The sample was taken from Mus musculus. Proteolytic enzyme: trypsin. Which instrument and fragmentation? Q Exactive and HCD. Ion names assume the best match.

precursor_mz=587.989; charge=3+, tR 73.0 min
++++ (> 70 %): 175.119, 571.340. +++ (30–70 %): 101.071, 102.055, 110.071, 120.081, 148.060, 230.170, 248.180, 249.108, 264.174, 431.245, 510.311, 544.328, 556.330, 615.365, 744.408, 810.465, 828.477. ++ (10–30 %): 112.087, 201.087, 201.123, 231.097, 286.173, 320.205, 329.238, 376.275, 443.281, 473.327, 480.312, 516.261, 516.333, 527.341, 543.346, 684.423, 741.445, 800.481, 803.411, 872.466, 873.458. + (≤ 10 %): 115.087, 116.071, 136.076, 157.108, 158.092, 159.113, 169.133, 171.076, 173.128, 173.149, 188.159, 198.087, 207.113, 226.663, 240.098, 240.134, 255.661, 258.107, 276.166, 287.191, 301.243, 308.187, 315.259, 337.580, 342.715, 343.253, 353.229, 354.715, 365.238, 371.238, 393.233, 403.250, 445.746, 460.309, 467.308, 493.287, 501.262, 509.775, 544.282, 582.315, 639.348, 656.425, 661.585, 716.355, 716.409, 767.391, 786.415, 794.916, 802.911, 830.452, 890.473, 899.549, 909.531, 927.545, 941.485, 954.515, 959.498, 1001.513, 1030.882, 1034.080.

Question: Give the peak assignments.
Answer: 175.119 (y1 +R), 527.341 (y4 +PVR), 264.174 (y4²⁺), 445.746 (y7²⁺ +SFE), 509.775 (y8²⁺ +Q), 287.191 (b1 +[TMT6plex]-G), 431.245 (b3 +GS), 544.328 (b4 +L), 615.365 (b5 +A), 744.408 (b6 +E), 872.466 (b7 +Q), 959.498 (b8 +S), 157.108 (y1-H2O), 158.092 (y1-NH3), 510.311 (y4-NH3), 255.661 (y4-NH3²⁺), 873.458 (y7-NH3), 1001.513 (y8-NH3), 501.262 (y8-NH3²⁺), 941.485 (b8-H2O), 403.250 (a3), 516.333 (a4), 716.409 (a6), 582.315 (p-NH3³⁺), 353.229 (PVR internal), 101.071 (immonium Q), 102.055 (immonium E), 112.087 (immonium R-NH3), 120.081 (immonium F), 230.170 (tag ion)

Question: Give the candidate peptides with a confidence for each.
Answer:
1) [TMT6plex]-GGSLAEQSFEPVRR, 99%

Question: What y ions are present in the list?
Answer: y1, y4, y7 and y8.